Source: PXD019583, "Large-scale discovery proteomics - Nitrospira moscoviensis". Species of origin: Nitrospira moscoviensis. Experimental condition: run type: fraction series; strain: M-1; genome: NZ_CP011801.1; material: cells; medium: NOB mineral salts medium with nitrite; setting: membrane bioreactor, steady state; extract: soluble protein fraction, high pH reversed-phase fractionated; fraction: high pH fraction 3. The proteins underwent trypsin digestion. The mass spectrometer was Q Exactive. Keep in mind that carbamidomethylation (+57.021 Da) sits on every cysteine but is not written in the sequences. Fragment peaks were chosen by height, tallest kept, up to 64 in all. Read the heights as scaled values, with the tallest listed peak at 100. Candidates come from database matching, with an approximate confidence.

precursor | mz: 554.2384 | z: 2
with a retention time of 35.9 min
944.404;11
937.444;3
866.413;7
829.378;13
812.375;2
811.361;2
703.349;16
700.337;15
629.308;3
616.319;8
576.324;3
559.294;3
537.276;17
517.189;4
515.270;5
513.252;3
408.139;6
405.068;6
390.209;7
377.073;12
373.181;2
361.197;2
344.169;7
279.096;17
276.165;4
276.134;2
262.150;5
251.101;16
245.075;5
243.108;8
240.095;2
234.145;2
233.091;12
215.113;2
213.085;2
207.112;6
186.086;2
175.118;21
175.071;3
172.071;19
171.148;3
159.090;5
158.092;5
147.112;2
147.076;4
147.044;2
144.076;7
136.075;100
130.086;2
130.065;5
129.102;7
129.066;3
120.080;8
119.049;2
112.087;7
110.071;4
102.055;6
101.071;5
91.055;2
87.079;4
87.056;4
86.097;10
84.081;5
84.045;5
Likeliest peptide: YDEYFQSR, 0.99
Elemental formula: C50H66N12O17
Monoisotopic mass: 1106.4669 Da
Error: -4.2 ppm
Explained intensity: 55%
Species: Nitrospira moscoviensis
Precursor neutral mass: 1106.462 Da
Fragment matches: y1 (175.12) | y2 (262.15) | y3 (390.21) | y4 (537.28) | y5 (700.34) | y6 (829.38) | y7 (944.40) | b2 (279.10) | b3 (408.14) | y1-NH3 (158.09) | y3-NH3 (373.18) | a2 (251.10) | internal DE (245.08) | internal FQ (276.13) | imm(E-H2O) (84.05) | imm(Q) (101.07) | imm(E) (102.06) | imm(R-NH3) (112.09) | imm(F) (120.08) | imm(Y) (136.08)